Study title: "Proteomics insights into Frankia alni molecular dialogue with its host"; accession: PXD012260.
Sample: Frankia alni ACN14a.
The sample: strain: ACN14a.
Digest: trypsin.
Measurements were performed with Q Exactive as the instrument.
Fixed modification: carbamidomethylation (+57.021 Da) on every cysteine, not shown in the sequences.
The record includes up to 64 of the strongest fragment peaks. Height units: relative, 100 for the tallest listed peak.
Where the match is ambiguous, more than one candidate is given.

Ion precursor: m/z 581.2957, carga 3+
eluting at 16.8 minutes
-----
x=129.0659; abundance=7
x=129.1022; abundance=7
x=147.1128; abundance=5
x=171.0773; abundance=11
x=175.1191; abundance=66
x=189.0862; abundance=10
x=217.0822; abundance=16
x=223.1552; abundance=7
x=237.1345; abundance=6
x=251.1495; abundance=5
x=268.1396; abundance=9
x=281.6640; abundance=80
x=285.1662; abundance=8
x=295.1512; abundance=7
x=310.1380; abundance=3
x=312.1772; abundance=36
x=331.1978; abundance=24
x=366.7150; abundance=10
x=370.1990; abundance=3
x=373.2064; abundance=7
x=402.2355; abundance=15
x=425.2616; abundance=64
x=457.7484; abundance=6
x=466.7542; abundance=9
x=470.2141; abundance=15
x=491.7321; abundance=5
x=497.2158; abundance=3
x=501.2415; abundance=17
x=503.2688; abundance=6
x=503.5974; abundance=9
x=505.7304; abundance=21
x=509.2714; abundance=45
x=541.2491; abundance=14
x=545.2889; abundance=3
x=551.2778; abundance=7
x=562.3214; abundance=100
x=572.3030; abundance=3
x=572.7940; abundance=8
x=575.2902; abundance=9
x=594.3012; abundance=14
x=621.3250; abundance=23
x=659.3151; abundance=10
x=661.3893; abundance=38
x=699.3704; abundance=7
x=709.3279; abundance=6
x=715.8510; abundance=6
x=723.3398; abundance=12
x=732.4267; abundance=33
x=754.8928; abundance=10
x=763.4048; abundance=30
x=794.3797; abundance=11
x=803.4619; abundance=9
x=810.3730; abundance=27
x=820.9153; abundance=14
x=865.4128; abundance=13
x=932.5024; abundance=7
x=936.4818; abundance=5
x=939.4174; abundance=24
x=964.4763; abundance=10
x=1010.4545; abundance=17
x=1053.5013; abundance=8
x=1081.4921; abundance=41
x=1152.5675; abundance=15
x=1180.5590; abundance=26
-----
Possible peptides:
- TDQRPPDEAAVHIHR - 99%
Chemical formula: C73H116N26O24
Calculated monoisotopic mass: 1740.8656 Da
Precursor mass error: -0.2 ppm
Explained intensity: 86%
Source protein: Guanylate kinase (FRAAL0810, Q0RSI3)
Residues: 164-178
Species: Frankia alni
Neutral mass: 1740.865 Da
Residues the ladder does not order: P6-D7
Peak identities:
y1: 175.1191
a2: 189.0862
b2: 217.0822
HI-28 internal: 223.1552
VH internal: 237.1345
HI internal: 251.1495
y4^2+: 281.6640
QR internal: 285.1662
y2-17: 295.1512
PPD internal: 310.1380
y2: 312.1772
y5^2+: 331.1978
y6^2+: 366.7150
y7^2+: 402.2355
y3: 425.2616
y8-18^2+: 457.7484
y8^2+: 466.7542
b8^2+: 470.2141
b9-17^2+: 497.2158
b4: 501.2415
b9^2+: 505.7304
y13^3+: 509.2714
b10^2+: 541.2491
y4-17: 545.2889
y4: 562.3214
y10^2+: 572.7940
prec-18^3+: 575.2902
y11^2+: 621.3250
b12^2+: 659.3151
y5: 661.3893
y12^2+: 699.3704
b13^2+: 715.8510
y6: 732.4267
y13-17^2+: 754.8928
y13^2+: 763.4048
y7: 803.4619
b7: 810.3730
y14^2+: 820.9153
y8: 932.5024
b8: 939.4174
b9: 1010.4545
a10: 1053.5013
b10: 1081.4921
a11: 1152.5675
b11: 1180.5590